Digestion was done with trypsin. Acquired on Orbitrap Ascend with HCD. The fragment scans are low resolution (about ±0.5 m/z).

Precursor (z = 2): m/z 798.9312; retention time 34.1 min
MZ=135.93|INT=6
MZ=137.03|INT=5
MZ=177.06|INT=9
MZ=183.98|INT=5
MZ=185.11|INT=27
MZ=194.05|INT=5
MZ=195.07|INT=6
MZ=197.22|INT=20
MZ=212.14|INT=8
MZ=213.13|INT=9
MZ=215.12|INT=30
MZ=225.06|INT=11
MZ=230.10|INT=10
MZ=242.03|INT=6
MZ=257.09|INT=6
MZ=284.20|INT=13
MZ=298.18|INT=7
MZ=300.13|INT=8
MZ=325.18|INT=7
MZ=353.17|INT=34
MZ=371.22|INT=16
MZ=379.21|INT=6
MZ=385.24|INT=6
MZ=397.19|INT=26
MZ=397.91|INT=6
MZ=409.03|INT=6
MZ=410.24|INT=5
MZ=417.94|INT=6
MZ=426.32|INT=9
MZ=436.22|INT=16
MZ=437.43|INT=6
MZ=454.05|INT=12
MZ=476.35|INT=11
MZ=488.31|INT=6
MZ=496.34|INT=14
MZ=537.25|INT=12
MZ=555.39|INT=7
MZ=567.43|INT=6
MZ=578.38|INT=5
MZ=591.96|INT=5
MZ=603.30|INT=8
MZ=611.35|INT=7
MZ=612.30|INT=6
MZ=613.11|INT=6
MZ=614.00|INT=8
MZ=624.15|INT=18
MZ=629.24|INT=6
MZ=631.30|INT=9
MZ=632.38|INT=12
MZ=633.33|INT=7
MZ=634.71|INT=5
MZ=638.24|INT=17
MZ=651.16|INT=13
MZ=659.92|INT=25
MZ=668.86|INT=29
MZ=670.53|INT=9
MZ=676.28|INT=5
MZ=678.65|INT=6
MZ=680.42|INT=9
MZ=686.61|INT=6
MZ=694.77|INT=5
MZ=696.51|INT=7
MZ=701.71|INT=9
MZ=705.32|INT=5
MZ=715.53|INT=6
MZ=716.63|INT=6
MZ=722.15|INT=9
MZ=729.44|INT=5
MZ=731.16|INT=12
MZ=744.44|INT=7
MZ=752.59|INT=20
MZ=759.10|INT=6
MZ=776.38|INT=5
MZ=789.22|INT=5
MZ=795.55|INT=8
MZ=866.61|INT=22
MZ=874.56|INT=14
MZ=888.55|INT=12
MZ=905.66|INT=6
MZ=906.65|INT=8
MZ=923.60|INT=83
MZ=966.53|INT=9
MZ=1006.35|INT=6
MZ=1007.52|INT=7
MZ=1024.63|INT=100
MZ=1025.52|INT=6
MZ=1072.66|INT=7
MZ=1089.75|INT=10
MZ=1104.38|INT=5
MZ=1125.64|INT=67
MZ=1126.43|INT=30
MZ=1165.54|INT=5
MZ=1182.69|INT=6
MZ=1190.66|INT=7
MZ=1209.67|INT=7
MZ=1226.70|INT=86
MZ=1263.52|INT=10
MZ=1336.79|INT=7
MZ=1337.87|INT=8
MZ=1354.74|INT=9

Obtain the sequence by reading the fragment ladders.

Precursor m/z = 798.9312, charge = 2+, neutral mass = 1595.848 Da.

Series: y; read from: C-terminus; start: water plus a proton (19.018):
y(n) 185.11: +166.09 = residues left unassigned
y(n) 284.20: +99.09 = V
y(n) 397.19: +112.99 = L/I
y(n) 496.34: +99.15 = V
y(n) 752.59: +256.25 = possibly K/Q + K/Q
y(n) 866.61: +114.02 = N
y(n) 923.60: +56.99 = G
y(n) 1024.63: +101.03 = T
y(n) 1125.64: +101.01 = T
y(n) 1226.70: +101.06 = T
y(n) 1354.74: +128.04 = K/Q
From the end of the y ladder to the whole peptide (MH+): 242.12 = perhaps E + L/I, or K/Q + N (order unknown)

Sequence with mass gaps: <242.12>(K/Q)TTTGN<256.25>VLV<166.09>. L stands for leucine or isoleucine, which have the same mass.

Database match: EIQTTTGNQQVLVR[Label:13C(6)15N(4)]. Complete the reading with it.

EI weighs 242.127, for the gap of 242.12.
QQ weighs 256.117, for the gap of 256.25.
R[Label:13C(6)15N(4)] weighs 166.109, for the gap of 166.09.
Peptide mass: 1595.851 Da (calculated).

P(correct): 99%
Fragment assignments:
y9: 1024.63
y11: 1226.70
y8: 923.60
y10: 1125.64
b3-H2O: 353.17
a2: 215.12
y12-H2O++: 668.86
y1: 185.11
y3: 397.19
y7: 866.61
y6: 752.59
b3: 371.22
y4: 496.34
y2: 284.20
b2-H2O: 225.06
y12: 1354.74
y11++: 614.00
y11-NH3: 1209.67
b5-H2O: 555.39
y9-NH3: 1007.52
y12-H2O: 1336.79
b11-H2O: 1182.69
y9 isotope: 1025.52
y3-H2O: 379.21